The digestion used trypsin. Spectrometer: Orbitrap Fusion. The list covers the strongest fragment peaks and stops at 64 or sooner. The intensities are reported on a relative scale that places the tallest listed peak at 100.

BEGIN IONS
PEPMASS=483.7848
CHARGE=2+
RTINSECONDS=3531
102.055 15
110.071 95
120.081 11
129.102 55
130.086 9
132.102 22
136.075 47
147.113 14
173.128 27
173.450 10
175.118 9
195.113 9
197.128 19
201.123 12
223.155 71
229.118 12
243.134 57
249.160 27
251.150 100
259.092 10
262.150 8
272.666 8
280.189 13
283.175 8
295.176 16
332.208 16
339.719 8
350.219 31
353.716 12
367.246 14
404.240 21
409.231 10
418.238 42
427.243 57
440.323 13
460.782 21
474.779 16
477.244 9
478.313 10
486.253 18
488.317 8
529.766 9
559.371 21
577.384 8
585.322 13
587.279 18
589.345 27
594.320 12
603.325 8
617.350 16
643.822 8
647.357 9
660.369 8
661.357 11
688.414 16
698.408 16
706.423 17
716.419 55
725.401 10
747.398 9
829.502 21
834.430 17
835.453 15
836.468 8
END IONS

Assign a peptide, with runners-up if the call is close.
HLVKVEEI
Confidence in the match: high

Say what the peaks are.
132.102 -> y1, 617.350 -> y5, 716.419 -> y6, 829.502 -> y7, 251.150 -> b2, 350.219 -> b3, 478.313 -> b4, 577.384 -> b5, 706.423 -> b6, 353.716 -> b6 2+, 418.238 -> b7 2+, 243.134 -> y2-H2O, 698.408 -> y6-H2O, 332.208 -> b3-H2O, 559.371 -> b5-H2O, 280.189 -> b5-H2O 2+, 688.414 -> b6-H2O, 409.231 -> b7-H2O 2+, 223.155 -> a2, 474.779 -> prec-H2O 2+, 201.123 -> internal VE-CO, 229.118 -> internal VE, 259.092 -> internal EE, 440.323 -> internal LVKV, 486.253 -> internal KVEE, 102.055 -> immonium E, 110.071 -> immonium H

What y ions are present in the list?
y1, y5, y6 and y7.

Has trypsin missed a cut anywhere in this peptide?
Missed cleavages: 1; C-terminal to K4.